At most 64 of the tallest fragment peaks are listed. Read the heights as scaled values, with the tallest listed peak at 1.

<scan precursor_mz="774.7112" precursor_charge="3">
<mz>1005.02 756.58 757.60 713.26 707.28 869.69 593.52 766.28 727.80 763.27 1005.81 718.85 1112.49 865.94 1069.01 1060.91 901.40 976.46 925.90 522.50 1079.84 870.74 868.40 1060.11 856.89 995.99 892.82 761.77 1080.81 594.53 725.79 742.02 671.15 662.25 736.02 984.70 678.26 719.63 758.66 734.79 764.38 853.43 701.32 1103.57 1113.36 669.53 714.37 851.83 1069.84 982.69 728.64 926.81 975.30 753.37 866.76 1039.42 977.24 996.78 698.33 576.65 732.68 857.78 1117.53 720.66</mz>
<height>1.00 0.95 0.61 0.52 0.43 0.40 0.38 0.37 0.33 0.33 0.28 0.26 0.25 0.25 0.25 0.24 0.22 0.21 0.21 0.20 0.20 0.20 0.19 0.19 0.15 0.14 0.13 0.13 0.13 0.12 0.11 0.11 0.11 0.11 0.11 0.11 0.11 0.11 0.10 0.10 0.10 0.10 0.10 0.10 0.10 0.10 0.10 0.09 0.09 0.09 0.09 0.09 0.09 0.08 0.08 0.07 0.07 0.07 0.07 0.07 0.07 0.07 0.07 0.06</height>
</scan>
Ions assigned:
ion	m/z
y4	522.50
y5	593.52
y6	756.58
y7	869.69
y8	982.69
y14++	868.40
y15++	925.90
y16++	976.46
y19++	1112.49
b12++	671.15
b13++	727.80
b16++	901.40
b18++	1039.42
b9-H2O	984.70
y5 13C	594.53
y7 13C	870.74
Peptide: VSQGTDWLDHSNLLYAFEAR, 99%
Mods: none; Precursor mass error: +1.8 ppm; Explained intensity: 33%; Bonds covered: 10 of 19; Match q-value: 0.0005; Precursor neutral mass: 2321.112 Da

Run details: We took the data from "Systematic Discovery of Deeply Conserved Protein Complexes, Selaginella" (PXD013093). Derived from Selaginella moellendorffii. enzyme=trypsin. MS used: Orbitrap Fusion Lumos. Fragments were measured at unit resolution, so match them within 0.5 m/z.